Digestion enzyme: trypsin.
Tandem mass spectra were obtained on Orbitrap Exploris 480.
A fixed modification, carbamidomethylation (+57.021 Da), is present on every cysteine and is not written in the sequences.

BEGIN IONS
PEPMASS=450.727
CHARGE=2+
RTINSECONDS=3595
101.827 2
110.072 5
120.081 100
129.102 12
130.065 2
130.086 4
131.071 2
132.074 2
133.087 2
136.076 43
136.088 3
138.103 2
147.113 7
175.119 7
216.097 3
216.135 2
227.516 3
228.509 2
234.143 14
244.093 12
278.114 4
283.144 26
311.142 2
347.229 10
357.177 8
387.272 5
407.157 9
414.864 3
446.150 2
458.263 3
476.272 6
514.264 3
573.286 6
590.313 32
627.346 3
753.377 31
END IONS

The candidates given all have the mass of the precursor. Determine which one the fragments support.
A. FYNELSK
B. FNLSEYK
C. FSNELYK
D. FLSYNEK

A; FYNELSK. Compare the matched b and y ions: 7 for A, 2 for B, 2 for C and 2 for D.

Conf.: secure
Marked peaks: 147.113 is y1 +K, 234.143 is y2 +S, 347.229 is y3 +L, 476.272 is y4 +E, 590.313 is y5 +N, 753.377 is y6 +Y, 311.142 is b2 +FY, 129.102 is y1-H2O, 130.086 is y1-NH3, 216.135 is y2-H2O, 458.263 is y4-H2O, 573.286 is y5-NH3, 283.144 is a2, 216.097 is int. NE-CO, 244.093 is int. NE, 278.114 is int. YN, 357.177 is int. NEL, 407.157 is int. YNE, 120.081 is imm(F), 136.076 is imm(Y)